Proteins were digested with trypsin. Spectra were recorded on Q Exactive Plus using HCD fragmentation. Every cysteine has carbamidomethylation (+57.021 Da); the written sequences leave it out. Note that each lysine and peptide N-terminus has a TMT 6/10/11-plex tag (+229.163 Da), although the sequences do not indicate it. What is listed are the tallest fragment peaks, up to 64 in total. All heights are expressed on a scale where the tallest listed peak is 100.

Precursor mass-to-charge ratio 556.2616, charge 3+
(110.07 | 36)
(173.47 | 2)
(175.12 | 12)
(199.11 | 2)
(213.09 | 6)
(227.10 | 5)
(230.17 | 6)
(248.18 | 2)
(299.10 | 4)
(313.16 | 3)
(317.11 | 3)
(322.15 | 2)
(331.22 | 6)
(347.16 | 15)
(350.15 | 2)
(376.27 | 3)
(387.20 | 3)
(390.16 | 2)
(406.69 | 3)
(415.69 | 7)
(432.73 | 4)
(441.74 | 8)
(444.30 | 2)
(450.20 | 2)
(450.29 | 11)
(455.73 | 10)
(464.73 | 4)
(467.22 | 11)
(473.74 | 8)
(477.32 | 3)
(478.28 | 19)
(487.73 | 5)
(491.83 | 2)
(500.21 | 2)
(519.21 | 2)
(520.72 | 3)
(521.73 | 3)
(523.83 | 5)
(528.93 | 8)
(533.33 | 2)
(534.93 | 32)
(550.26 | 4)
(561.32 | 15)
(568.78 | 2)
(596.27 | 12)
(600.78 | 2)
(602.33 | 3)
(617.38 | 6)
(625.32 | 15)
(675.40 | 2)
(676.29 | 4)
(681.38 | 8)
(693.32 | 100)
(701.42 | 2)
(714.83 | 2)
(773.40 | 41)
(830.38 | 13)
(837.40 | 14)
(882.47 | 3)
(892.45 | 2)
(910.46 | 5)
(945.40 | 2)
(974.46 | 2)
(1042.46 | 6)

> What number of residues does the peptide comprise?
11 amino acid residues.

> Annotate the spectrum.
175.12 [y1+ +R], 467.22 [y3+ +YE], 596.27 [y4+ +E], 693.32 [y5+ +P], 347.16 [y5++], 830.38 [y6+ +H], 415.69 [y6++], 945.40 [y7+ +D], 1042.46 [y8+ +P], 521.73 [y8++], 331.22 [b1+ +T], 478.28 [b2+ +F], 625.32 [b3+ +M[Oxidation]], 837.40 [b5+ +PD], 974.46 [b6+ +H], 487.73 [b6++], 600.78 [b8++ +PE], 450.20 [y3-NH3+], 676.29 [y5-NH3+], 406.69 [y6-H2O++], 561.32 [b3-CH4SO+], 773.40 [b5-CH4SO+], 910.46 [b6-CH4SO+], 450.29 [a2+], 534.93 [parent-CH4SO+++], 550.26 [parent-H2O+++], 199.11 [internal-PE-CO], 213.09 [internal-PD], 227.10 [internal-PE], 350.15 [internal-PDH], 390.16 [internal-PEY], 519.21 [internal-PEYE], 110.07 [imm(H)], 230.17 [tag ion]

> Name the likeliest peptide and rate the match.
TFM[Oxidation]PDHPEYER, 0.99

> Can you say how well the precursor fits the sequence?
Calculated m/z 556.2626 implies an error of -1.8 ppm.

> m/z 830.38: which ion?
m/z 830.38 is labelled y6+, which refers to the last 6 residues (HPEYER), charge 1+.

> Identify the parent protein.
60S acidic ribosomal protein P0 (CTHT_0067070, G0SGP3, Chaetomium thermophilum), residues 65 to 75.

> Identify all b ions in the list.
b1, b2, b3, b5, b6 and b8.